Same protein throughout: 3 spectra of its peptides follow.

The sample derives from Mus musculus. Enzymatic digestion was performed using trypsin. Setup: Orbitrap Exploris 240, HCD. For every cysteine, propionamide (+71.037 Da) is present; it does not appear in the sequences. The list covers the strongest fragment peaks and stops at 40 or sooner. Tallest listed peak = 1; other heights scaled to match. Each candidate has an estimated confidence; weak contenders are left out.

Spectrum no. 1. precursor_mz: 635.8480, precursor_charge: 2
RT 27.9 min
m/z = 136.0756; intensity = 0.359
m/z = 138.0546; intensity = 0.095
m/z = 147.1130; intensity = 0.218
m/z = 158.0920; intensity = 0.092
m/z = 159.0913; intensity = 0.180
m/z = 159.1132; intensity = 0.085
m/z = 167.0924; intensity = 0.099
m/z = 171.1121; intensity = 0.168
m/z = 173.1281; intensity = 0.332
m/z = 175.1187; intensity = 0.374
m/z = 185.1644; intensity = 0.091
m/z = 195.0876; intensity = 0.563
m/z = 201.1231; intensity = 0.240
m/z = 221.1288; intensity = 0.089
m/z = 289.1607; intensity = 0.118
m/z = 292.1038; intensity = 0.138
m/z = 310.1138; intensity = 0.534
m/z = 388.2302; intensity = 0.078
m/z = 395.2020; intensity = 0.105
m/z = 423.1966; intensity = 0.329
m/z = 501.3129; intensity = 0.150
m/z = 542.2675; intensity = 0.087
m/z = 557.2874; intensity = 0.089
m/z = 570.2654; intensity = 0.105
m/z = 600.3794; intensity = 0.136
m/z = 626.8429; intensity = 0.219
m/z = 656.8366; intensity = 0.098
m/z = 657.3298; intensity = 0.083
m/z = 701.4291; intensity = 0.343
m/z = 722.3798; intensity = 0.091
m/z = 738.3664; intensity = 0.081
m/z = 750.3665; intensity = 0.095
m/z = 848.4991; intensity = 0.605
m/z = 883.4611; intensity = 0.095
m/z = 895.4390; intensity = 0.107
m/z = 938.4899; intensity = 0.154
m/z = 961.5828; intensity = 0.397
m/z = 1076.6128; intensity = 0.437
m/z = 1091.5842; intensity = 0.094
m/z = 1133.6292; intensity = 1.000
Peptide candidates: {"HGDIFTVLVGGR": "very high"}
Peak annotations: y11+ = 1133.63, y8+ = 848.50, b2+ = 195.09, b3+ = 310.11, y10+ = 1076.61, y9+ = 961.58, y1+ = 175.12, y7+ = 701.43, internal-TV-CO = 173.13, b4+ = 423.20, internal-TV = 201.12, prec-H2O++ = 626.84, y5+ = 501.31, b3-H2O+ = 292.10, y6+ = 600.38, y3+ = 289.16, b5+ = 570.27, a4+ = 395.20, a2+ = 167.09, b8+ = 883.46, y1-NH3+ = 158.09, a5+ = 542.27, y4+ = 388.23

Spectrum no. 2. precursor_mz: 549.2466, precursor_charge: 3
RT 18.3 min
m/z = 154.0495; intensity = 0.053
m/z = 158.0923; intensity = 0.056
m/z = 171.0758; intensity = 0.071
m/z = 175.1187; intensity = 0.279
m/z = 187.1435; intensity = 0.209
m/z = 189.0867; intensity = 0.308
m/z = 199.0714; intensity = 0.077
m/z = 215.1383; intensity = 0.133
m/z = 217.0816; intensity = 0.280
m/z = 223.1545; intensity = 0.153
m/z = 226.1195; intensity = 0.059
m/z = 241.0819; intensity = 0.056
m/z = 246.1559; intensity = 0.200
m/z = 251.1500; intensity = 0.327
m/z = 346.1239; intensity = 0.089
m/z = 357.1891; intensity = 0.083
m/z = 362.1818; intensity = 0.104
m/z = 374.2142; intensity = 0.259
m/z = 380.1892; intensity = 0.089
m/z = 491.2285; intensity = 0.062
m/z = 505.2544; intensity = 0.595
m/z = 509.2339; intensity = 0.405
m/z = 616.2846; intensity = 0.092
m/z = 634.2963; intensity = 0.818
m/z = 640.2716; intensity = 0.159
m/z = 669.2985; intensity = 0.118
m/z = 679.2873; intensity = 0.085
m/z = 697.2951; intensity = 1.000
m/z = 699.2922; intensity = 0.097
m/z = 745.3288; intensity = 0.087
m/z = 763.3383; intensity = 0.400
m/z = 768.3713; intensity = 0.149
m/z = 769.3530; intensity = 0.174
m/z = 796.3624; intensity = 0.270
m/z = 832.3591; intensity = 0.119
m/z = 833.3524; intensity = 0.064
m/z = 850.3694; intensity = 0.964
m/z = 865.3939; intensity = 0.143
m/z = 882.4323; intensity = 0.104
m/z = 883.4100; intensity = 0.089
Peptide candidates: {"HLEEMGVSEEMQAR": "very high"}
Peak annotations: b6+ = 697.30, y7+ = 850.37, y5+ = 634.30, y4+ = 505.25, b4+ = 509.23, y6+ = 763.34, b2+ = 251.15, internal-SE-CO = 189.09, internal-SE = 217.08, y1+ = 175.12, b7+ = 796.36, y3+ = 374.21, y2+ = 246.16, b5+ = 640.27, a2+ = 223.15, a7+ = 768.37, y7-H2O+ = 832.36, a6+ = 669.30, b3-H2O+ = 362.18, y5-H2O+ = 616.28, b3+ = 380.19, internal-SEE = 346.12, y6-H2O+ = 745.33, b6-H2O+ = 679.29, y3-NH3+ = 357.19, internal-SE-H2O = 199.07, b4-H2O+ = 491.23, y1-NH3+ = 158.09

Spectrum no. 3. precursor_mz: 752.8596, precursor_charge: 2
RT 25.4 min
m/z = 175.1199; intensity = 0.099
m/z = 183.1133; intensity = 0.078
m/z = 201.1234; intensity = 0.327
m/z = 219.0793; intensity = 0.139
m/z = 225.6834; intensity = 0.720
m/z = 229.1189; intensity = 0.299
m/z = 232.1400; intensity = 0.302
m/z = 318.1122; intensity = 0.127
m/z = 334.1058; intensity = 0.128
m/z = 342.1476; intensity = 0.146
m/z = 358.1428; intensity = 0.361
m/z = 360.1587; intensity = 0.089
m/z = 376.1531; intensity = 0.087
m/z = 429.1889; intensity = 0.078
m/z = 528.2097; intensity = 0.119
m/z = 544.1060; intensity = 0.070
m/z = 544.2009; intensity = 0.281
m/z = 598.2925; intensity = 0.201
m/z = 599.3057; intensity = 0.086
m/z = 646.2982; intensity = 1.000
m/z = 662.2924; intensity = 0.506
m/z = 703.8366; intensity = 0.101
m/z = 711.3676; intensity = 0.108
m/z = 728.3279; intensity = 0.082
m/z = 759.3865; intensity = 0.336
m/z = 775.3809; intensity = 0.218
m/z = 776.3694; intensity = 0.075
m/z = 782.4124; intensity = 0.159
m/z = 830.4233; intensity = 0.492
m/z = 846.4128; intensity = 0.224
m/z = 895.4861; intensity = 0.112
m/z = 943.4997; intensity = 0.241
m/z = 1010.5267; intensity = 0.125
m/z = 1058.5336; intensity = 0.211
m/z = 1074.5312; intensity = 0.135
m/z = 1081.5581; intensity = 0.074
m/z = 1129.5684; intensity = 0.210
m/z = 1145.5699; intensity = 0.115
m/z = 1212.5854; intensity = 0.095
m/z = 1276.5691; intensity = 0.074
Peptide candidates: {"EVM[Oxidation]ADLALPMADGR": "very high"}
Peak annotations: y6+ = 646.30, y8+ = 830.42, b3-H2O+ = 358.14, y7+ = 759.39, a2+ = 201.12, y2+ = 232.14, b2+ = 229.12, b5-H2O+ = 544.20, y9+ = 943.50, y10+ = 1058.53, y11+ = 1129.57, internal-M[Oxidation]A = 219.08, internal-M[Oxidation]AD = 334.11, internal-MAD = 318.11, y1+ = 175.12, b3+ = 376.15, b7-H2O+ = 728.33

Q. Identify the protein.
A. Prostacyclin synthase (Ptgis, O35074).

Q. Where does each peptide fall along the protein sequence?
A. HGDIFTVLVGGR (62-73), HLEEMGVSEEMQAR (263-276), EVMADLALPMADGR (361-374).

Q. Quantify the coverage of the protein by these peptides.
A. The covered part amounts to 40 of 501 residues (8%).